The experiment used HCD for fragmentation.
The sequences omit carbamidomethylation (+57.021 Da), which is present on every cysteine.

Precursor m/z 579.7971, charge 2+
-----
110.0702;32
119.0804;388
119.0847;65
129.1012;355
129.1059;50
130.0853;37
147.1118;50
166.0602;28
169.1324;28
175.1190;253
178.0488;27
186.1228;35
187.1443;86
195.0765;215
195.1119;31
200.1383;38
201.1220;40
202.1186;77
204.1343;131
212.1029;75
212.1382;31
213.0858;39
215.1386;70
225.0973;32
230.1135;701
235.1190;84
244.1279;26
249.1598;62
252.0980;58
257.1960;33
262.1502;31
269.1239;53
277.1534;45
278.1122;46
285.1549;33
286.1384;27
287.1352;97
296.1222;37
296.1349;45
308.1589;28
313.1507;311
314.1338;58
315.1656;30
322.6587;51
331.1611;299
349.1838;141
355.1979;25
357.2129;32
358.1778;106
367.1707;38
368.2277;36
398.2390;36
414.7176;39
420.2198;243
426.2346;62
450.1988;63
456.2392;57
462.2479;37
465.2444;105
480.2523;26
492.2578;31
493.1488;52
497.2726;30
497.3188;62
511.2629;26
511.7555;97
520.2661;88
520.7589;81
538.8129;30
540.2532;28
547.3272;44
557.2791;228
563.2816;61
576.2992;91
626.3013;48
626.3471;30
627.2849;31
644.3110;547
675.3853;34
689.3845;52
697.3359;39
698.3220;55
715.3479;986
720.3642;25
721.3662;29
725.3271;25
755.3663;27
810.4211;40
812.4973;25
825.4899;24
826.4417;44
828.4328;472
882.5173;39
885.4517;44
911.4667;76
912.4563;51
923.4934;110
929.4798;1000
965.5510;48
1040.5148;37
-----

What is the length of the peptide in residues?
Length: 11 residues.

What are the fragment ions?
110.0702 = immonium H; 175.1190 = y1; 187.1443 = internal TL-CO; 202.1186 = a2; 212.1029 = b2-H2O; 213.0858 = b2-NH3; 215.1386 = internal TL; 225.0973 = internal SH; 230.1135 = b2; 262.1502 = y2; 296.1349 = internal ASH; 313.1507 = b3-H2O; 314.1338 = b3-NH3; 322.6587 = y6(2+); 331.1611 = b3; 349.1838 = y3; 358.1778 = y7(2+); 367.1707 = internal ASHA; 414.7176 = y8(2+); 420.2198 = y4; 426.2346 = b4-H2O; 456.2392 = y9-H2O(2+); 465.2444 = y9(2+); 497.2726 = b5-H2O; 520.2661 = y10-H2O(2+); 520.7589 = y10-NH3(2+); 540.2532 = y5-NH3; 557.2791 = y5; 626.3013 = y6-H2O; 627.2849 = y6-NH3; 644.3110 = y6; 697.3359 = y7-H2O; 698.3220 = y7-NH3; 715.3479 = y7; 721.3662 = b7-H2O; 828.4328 = y8; 911.4667 = y9-H2O; 912.4563 = y9-NH3; 929.4798 = y9; 1040.5148 = y10-NH3

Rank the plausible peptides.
{"TQTLASHASSR": "99%"}

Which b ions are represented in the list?
b2 and b3.

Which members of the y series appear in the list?
y1, y2, y3, y4, y5, y6, y7, y8 and y9.

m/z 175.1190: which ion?
m/z 175.1190: y1, the last residue (R), charge 1+.